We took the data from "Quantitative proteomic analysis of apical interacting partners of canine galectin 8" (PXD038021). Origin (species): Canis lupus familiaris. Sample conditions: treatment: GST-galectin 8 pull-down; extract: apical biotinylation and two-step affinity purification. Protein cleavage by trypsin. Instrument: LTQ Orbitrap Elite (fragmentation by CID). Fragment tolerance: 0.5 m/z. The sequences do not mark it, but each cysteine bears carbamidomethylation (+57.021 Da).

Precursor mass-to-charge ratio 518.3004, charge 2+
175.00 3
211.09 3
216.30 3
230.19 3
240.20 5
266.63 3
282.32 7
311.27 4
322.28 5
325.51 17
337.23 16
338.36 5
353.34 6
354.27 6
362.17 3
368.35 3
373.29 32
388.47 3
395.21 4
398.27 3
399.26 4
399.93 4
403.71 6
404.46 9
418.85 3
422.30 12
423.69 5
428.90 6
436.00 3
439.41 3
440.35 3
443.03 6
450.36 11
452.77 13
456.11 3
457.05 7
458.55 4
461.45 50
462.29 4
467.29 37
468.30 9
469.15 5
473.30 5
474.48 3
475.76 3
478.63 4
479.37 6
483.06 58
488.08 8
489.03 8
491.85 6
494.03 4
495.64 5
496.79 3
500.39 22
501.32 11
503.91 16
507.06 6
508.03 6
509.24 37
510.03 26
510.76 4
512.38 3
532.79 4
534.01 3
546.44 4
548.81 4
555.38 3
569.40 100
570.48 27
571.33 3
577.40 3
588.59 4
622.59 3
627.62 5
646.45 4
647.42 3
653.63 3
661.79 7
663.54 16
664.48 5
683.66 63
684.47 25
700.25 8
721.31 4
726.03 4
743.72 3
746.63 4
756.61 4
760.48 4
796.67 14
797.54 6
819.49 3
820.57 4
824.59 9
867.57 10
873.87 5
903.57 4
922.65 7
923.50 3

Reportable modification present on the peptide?
No, none.

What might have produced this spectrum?
APALNPVPTR 99%

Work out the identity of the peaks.
240.20: b(3), 353.34: b(4), 373.29: y(3), 450.36: b(5)-NH3, 467.29: b(5), 468.30: b(5) 13C, 483.06: y(9)++, 509.24: p-H2O++, 546.44: b(6)-H2O, 569.40: y(5), 570.48: y(5) 13C, 646.45: b(7)-NH3, 663.54: b(7), 664.48: b(7) 13C, 683.66: y(6), 684.47: y(6) 13C, 760.48: b(8), 796.67: y(7), 797.54: y(7) 13C, 867.57: y(8)

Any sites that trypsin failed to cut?
Missed cleavages: none.

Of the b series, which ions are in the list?
b3, b4, b5, b7 and b8.